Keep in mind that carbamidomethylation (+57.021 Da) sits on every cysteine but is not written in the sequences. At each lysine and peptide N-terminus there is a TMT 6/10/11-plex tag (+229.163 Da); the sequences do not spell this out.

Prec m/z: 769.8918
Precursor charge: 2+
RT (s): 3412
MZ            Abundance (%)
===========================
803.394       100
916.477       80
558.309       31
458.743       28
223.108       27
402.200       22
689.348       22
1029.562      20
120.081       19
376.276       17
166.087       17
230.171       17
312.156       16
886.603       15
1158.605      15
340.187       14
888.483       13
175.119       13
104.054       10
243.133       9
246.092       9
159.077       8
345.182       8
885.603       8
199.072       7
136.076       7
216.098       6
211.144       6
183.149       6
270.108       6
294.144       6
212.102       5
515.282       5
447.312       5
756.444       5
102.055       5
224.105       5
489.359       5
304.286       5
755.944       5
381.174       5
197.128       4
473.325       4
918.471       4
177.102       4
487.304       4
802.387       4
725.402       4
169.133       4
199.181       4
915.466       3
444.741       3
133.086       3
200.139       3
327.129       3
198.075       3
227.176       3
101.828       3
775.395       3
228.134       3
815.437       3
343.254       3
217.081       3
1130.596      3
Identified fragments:
102.055: imm(E)
104.054: imm(M)
120.081: imm(F)
159.077: internal-SA
166.087: y1
199.072: internal-ES-H2O
199.181: internal-LL-CO
200.139: internal-NL-CO
216.098: internal-SAG
217.081: internal-ES
223.108: y2
227.176: internal-LL
228.134: internal-NL
230.171: cleaved tag
243.133: internal-LE
246.092: internal-MN
294.144: y3
381.174: y4
558.309: b3
689.348: b4
775.395: a5
803.394: b5
888.483: a6
916.477: b6
1029.562: b7
1158.605: b8
Top hit: NDVMNLLESAGF
Confidence: confident
Chemical formula: C64[13C]4H108N15[15N]O22S; Bond coverage: 9 of 11; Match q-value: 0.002; Measured neutral mass: 1537.769 Da; Residues whose order the peaks leave open: N1-V3

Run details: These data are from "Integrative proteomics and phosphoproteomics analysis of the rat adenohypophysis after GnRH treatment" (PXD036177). The sample was prepared from Rattus norvegicus. The sample: material: adenohypophysis; multiplexed conditions: negative control and GnRH (gonadorelin) treated. Digestion was done with trypsin. Instrument: Q Exactive HF; fragmentation: HCD.